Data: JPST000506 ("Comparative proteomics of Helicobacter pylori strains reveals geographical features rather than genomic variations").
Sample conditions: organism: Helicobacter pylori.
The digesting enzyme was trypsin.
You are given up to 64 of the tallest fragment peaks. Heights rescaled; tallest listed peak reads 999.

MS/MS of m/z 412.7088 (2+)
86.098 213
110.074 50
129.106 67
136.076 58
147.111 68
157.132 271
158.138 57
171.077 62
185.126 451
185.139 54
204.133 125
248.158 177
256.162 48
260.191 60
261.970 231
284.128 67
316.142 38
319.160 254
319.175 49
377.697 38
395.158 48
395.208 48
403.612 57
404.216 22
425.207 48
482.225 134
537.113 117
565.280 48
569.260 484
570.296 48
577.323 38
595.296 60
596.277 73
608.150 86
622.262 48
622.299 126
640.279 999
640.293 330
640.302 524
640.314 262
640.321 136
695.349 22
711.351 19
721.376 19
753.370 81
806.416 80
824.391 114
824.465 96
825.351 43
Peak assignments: 86.098 -> immonium L/I; 136.076 -> immonium Y; 157.132 -> a(2); 185.126 -> b(2); 204.133 -> y(1); 256.162 -> b(3); 319.160 -> y(2); 482.225 -> y(3); 569.260 -> y(4); 640.293 -> y(5); 753.370 -> y(6)
Possible sequences:
* ALASYDK[Carbamidomethyl] (prob. 55%)
* ALASYD[Carbamidomethyl]K (prob. 15%)
* another sequence or form (prob. 30%)
Positional isomers that this scan does not fully resolve.
Neutral mass: 823.403 Da